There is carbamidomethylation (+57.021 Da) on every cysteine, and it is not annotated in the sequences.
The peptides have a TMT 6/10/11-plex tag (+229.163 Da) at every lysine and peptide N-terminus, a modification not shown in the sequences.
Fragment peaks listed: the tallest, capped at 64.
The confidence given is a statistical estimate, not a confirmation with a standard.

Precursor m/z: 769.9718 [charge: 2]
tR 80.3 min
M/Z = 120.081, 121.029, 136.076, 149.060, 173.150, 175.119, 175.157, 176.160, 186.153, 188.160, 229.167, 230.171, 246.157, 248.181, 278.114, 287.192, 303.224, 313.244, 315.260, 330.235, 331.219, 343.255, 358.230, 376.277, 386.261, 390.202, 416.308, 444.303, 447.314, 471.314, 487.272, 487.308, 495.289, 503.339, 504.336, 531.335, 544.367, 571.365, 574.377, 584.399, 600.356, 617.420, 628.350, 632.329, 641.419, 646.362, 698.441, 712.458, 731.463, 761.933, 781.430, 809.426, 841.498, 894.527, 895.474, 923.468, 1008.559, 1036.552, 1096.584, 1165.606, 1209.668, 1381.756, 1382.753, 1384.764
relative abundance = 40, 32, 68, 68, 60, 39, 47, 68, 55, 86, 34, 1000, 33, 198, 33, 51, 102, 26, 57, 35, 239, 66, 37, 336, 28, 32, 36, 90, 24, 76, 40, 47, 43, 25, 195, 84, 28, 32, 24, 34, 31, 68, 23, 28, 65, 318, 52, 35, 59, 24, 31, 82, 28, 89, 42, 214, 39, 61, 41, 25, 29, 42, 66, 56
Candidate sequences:
* IQLQEGPPAK, probability 99%
PTMs: only the fixed ones | Elemental formula: C64[13C]8H121N15[15N]2O19 | Monoisotopic mass: 1537.9234 Da | Error: +3.7 ppm | Intensity explained: 35% | Neutral mass: 1537.929 Da
Fragment assignments:
376.28: y1 +K
447.31: y2 +A
544.37: y3 +P
641.42: y4 +P
698.44: y5 +G
343.26: b1 +I
471.31: b2 +Q
584.40: b3 +L
712.46: b4 +Q
841.50: b5 +E
315.26: a1
230.17: intact tag

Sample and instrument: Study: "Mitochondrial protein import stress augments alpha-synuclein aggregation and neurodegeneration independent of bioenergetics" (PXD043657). The sample derives from Mus musculus. Experimental condition: material: spinal cord, Triton X-100 insoluble fraction; extract: 0.5% Triton X-100 insoluble fraction. Cleavage enzyme: trypsin. Data were collected on Orbitrap Fusion Lumos.